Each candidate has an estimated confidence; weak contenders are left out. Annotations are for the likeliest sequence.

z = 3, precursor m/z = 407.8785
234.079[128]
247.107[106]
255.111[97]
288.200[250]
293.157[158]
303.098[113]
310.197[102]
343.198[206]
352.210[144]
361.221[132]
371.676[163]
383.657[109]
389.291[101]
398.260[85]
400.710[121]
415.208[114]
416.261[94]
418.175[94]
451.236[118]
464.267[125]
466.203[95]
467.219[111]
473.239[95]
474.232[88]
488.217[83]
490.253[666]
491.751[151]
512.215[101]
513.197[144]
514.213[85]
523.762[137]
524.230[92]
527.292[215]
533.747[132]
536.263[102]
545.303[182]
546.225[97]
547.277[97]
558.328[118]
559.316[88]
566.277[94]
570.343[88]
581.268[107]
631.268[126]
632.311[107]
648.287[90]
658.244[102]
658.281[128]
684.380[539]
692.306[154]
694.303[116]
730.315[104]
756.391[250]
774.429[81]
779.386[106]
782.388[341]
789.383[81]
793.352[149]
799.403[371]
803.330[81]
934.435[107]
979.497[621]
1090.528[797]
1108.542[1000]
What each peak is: {"y2": 288.200, "y3": 416.261, "y4": 545.303, "y7": 979.497, "y7^2": 490.253, "y8": 1108.542, "b7": 934.435, "y4-18": 527.292, "y5-17": 684.380, "y6-17": 799.403, "y8-18": 1090.528}
Top hit: IEYDREQLR
Assignment confidence: 0.99
Precursor error: -1.0 ppm | Matched intensity: 43% | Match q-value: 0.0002 | Taxon: Caulobacter vibrioides | Neutral mass: 1220.614 Da | Residues whose order the peaks leave open: Y3-R5, L8-R9

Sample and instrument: Sample source (organism): Caulobacter vibrioides NA1000. The sample: strain: NA1000; material: whole cells. Cleavage enzyme: trypsin. For these measurements the instrument was timsTOF Pro.